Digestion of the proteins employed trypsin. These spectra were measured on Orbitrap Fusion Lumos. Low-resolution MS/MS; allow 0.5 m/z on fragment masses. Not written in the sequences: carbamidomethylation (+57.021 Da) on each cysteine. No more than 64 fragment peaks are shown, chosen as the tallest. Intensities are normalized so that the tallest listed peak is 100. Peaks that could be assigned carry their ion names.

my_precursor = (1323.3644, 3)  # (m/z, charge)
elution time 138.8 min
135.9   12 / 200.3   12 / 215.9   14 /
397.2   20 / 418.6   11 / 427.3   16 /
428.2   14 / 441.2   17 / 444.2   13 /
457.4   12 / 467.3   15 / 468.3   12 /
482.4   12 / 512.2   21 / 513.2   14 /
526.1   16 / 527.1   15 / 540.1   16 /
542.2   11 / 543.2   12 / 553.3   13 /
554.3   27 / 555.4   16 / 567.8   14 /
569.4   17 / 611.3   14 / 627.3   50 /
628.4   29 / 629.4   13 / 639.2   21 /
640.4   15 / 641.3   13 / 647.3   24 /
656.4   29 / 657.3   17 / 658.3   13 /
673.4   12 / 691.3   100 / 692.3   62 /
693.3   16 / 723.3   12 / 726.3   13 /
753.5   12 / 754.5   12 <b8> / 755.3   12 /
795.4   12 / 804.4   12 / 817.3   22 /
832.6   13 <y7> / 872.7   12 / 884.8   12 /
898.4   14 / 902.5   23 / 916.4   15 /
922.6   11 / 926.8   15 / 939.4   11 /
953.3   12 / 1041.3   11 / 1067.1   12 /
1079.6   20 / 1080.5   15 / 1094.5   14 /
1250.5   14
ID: WLVGGGALTTPVSEAMTPNGITLQAQSRAIDAKELLMK (prob. 0.25)
Observed mass: 3967.071 Da